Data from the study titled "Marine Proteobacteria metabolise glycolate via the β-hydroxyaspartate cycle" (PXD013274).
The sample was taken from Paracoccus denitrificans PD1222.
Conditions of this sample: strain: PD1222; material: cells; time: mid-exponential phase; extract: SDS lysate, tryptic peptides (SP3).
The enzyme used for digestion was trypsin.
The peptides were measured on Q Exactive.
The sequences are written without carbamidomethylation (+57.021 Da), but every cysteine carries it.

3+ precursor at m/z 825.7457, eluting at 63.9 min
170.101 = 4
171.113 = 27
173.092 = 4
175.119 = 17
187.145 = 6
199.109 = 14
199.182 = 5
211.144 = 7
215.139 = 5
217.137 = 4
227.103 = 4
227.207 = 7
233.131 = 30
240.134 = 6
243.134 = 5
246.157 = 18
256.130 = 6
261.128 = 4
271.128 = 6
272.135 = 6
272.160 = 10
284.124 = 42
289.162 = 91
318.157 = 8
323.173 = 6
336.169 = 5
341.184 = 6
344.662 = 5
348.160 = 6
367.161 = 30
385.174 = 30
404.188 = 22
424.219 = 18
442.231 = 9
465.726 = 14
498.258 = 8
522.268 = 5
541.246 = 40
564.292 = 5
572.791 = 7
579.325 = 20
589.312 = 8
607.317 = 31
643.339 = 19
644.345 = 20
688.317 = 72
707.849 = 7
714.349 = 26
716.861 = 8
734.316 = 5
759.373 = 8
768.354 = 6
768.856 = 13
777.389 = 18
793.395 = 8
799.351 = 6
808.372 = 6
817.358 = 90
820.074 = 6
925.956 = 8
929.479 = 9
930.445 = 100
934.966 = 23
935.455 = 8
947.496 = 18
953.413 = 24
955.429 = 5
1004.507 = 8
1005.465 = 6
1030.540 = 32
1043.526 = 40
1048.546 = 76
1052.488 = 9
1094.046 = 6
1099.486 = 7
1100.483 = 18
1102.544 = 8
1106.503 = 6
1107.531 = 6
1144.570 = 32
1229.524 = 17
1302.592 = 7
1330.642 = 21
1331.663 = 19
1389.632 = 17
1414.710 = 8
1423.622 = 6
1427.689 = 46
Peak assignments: 175.119 -> y1; 289.162 -> y2; 404.188 -> y3; 541.246 -> y4; 271.128 -> y4^2+; 688.317 -> y5; 344.662 -> y5^2+; 817.358 -> y6; 930.445 -> y7; 465.726 -> y7^2+; 1043.526 -> y8; 522.268 -> y8^2+; 1144.570 -> y9; 572.791 -> y9^2+; 1330.642 -> y11; 1427.689 -> y12; 714.349 -> y12^2+; 934.966 -> y17^2+; 1102.544 -> y20^2+; 171.113 -> b2; 272.160 -> b3; 607.317 -> b6; 947.496 -> b10; 1048.546 -> b11; 1331.663 -> b14; 716.861 -> b15^2+; 1094.046 -> b21^2+; 272.135 -> y2-17; 799.351 -> y6-18; 925.956 -> y17-18^2+; 589.312 -> b6-18; 929.479 -> b10-18; 1030.540 -> b11-18; 564.292 -> b12-18^2+; 1414.710 -> b15-18; 707.849 -> b15-18^2+; 579.325 -> a6; 820.074 -> prec-17^3+; 173.092 -> int AT; 187.145 -> int LT-28; 199.109 -> int TP; 215.139 -> int LT; 243.134 -> int LE; 256.130 -> int TPG; 284.124 -> int PGE; 318.157 -> int PTH-18; 336.169 -> int PTH; 341.184 -> int PATA; 385.174 -> int TPGE; 442.231 -> int PATAT; 498.258 -> int PGETL
Shortlist:
1. GLTPTHPATATPGETLLEFHDNR	high
Molecular formula: C108H167N31O36
Monoisotopic mass: 2474.2190 Da
Mass error: -1.5 ppm
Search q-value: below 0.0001
Measured neutral mass: 2474.215 Da
Residues the ladder does not order: G1-L2, P4-H6, P7-A10, G13-E14